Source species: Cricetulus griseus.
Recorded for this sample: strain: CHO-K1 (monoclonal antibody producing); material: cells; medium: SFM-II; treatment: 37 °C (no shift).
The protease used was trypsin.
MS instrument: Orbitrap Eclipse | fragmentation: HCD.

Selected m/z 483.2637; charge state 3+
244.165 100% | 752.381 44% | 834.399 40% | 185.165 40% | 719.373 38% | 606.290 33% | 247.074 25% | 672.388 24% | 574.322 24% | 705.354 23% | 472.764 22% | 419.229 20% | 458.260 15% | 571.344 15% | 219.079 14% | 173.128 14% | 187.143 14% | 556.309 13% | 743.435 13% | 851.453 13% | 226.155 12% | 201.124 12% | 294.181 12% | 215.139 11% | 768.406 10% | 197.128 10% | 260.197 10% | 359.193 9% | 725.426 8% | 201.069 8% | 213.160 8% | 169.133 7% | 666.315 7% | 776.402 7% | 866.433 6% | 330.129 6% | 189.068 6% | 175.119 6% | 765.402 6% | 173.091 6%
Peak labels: [(244.165, "y2+ +PK"), (359.193, "y3+ +D"), (458.260, "y4+ +V"), (571.344, "y5+ +L"), (672.388, "y6+ +T"), (743.435, "y7+ +A"), (574.322, "b6+"), (705.354, "b7+ +M"), (776.402, "b8+ +A"), (226.155, "y2-H2O+"), (725.426, "y7-H2O+"), (556.309, "b6-H2O+")]
Candidate sequences:
* KSAVTSMATLVDPK (99%)
Molecular formula: C62H110N16O21S; Calculated mass: 1446.7752 Da; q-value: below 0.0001; Order not fixed by the main ion series: K1-S6, P13-K14